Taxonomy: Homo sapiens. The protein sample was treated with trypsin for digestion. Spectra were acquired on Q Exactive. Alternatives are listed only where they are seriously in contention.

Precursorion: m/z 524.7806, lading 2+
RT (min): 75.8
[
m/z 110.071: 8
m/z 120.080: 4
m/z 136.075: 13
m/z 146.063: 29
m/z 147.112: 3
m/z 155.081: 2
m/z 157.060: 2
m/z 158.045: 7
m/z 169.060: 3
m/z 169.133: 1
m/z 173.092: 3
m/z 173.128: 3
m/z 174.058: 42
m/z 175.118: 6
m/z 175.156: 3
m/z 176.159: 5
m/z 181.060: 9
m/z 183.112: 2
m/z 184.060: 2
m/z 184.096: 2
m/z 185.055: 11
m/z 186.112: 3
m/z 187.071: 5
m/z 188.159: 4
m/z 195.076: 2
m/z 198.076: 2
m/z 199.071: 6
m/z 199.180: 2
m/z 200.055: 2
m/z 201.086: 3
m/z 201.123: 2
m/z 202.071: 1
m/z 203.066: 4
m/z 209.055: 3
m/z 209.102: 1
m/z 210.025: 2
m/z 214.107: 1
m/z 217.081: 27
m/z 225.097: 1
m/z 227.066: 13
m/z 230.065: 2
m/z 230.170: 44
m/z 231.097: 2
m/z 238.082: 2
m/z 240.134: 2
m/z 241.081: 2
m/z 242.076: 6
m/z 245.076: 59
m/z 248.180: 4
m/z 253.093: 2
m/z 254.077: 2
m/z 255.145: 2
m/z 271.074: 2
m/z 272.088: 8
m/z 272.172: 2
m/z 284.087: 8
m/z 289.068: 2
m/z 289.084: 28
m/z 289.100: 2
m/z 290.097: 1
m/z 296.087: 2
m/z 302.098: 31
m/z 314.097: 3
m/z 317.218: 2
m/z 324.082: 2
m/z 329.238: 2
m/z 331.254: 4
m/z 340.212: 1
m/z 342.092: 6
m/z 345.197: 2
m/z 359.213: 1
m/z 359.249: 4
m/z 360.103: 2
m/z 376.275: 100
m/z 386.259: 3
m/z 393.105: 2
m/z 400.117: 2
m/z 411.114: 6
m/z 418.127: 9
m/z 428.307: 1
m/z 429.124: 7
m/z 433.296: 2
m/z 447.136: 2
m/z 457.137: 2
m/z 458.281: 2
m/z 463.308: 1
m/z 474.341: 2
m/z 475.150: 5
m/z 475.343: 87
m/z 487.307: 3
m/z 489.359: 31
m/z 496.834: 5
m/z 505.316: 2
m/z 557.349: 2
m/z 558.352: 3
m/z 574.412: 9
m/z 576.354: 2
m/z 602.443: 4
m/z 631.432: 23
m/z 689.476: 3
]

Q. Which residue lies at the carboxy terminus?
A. Residue: lysine (K).

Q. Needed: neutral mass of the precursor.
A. 1047.547 Da, found by subtracting 1.00728 from the m/z and multiplying the difference by 2.

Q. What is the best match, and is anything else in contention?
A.
  [+42.0106]-MDEGVVK[+229.1629], 0.99

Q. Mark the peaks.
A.
376.275 → y1
475.343 → y2
574.412 → y3
631.432 → y4
174.058 → b1
289.084 → b2
418.127 → b3
475.150 → b4
359.249 → y1-NH3
271.074 → b2-H2O
400.117 → b3-H2O
457.137 → b4-H2O
146.063 → a1
169.060 → int EG-H2O
187.071 → int EG
217.081 → int DE-CO
227.066 → int DE-H2O
245.076 → int DE
284.087 → int DEG-H2O
302.098 → int DEG
230.170 → intact tag